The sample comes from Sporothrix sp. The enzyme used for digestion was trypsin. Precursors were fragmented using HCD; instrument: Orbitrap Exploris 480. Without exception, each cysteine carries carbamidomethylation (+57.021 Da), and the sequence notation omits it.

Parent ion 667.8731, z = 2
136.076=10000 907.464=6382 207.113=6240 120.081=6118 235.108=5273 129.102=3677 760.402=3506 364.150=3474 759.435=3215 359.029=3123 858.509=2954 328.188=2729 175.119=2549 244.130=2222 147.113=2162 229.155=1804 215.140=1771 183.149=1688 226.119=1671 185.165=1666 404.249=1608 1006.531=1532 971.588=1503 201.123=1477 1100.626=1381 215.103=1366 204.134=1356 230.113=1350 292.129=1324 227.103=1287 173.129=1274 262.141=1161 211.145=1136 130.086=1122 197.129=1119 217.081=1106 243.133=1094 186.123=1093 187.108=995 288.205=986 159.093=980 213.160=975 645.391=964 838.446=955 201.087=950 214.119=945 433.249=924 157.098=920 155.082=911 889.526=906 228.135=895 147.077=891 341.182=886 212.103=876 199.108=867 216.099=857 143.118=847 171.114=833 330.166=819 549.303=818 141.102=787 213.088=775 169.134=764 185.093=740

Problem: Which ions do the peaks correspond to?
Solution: y1-H2O 129.102, y1-NH3 130.086, immonium Y 136.076, y1 147.113, y2-H2O 186.123, y2-NH3 187.108, y2 204.134, a2 207.113, b2 235.108, b3 364.150, y4 404.249, y6 645.391, y7 759.435, y8 858.509, y9 971.588, y10 1100.626

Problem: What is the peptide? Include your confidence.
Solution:
* YAELVNLQSLGK (99%)

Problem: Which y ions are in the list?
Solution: y1, y2, y4, y6, y7, y8, y9 and y10.

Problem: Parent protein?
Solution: ATP-binding protein cassette, subfamily B (MDR/TAP), member 1 (SEUCBS140593_005427, A0ABP0BWI7, Sporothrix eucalyptigena), residues 1381 to 1392.